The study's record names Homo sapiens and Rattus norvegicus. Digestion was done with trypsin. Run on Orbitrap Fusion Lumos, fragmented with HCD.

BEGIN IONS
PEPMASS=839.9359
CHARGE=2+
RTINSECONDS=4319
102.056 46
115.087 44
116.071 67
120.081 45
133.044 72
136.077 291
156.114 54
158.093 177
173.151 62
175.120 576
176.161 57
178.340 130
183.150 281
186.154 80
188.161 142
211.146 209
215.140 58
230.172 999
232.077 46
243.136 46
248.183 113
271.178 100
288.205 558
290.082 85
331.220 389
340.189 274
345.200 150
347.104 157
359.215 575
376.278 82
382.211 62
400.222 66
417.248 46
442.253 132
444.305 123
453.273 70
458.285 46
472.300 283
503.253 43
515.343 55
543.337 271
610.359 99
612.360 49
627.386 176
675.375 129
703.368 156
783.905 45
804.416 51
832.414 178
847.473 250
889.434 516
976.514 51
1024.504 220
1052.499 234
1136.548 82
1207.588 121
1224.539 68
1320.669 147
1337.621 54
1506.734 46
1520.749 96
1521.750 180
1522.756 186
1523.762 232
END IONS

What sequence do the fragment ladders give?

Precursor at m/z 839.9359 and 2+, hence neutral mass 1677.857 Da.

Reading the y ions from the C-terminus, with water plus a proton (19.018) as the start:
y1 175.120: +156.102 = R
y2 288.205: +113.085 = L/I
y3 417.248: +129.043 = E
y5 627.386: +210.138 = a gap (could be L/I + P, in either order)
y7 847.473: +220.087 = a gap (could be G + Y, in either order)
y8 976.514: +129.041 = E
y9 1136.548: +160.034 = C(+57.02)
y10 1207.588: +71.040 = A
y11 1320.669: +113.081 = L/I
From the end of the y ladder to the whole peptide (MH+): 358.20 = E with the terminal +229.16

Start at 1.007 (a proton) and follow the b series from the N-terminus:
b1 359.215: +358.208 = E with the terminal +229.16
b2 472.300: +113.085 = L/I
b3 543.337: +71.037 = A
b4 703.368: +160.031 = C(+57.02)
b5 832.414: +129.046 = E
b6 889.434: +57.020 = G
b7 1052.499: +163.065 = Y

So far the sequence reads [TMT6plex]-ELAC[Carbamidomethyl]EGY[210.138]ELR, with masses in place of the unread parts. L = Leu or Ile.

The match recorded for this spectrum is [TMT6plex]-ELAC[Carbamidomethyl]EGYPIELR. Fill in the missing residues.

210.138 = PI (calculated 210.137)
Its calculated mass is 1677.860 Da, and the precursor gives 1677.857.

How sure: confident, 99%
Assigned peaks: 102.056 (imm(E)), 133.044 (imm(C(cam))), 136.077 (imm(Y)), 158.093 (y1-NH3), 175.120 (y1), 183.150 (internal PI-CO), 211.146 (internal PI), 215.140 (internal IE-CO), 230.172 (cleaved tag), 232.077 (internal AC[Carbamidomethyl]), 243.136 (internal IE), 271.178 (y2-NH3), 288.205 (y2), 290.082 (internal C[Carbamidomethyl]E), 331.220 (a1), 340.189 (internal PIE), 347.104 (internal C[Carbamidomethyl]EG), 359.215 (b1), 400.222 (y3-NH3), 417.248 (y3), 444.305 (a2), 453.273 (internal PIEL), 472.300 (b2), 503.253 (internal YPIE), 515.343 (a3), 543.337 (b3), 610.359 (y5-NH3), 627.386 (y5), 675.375 (a4), 703.368 (b4), 804.416 (a5), 832.414 (b5), 847.473 (y7), 889.434 (b6), 976.514 (y8), 1024.504 (a7), 1052.499 (b7), 1136.548 (y9), 1207.588 (y10), 1320.669 (y11)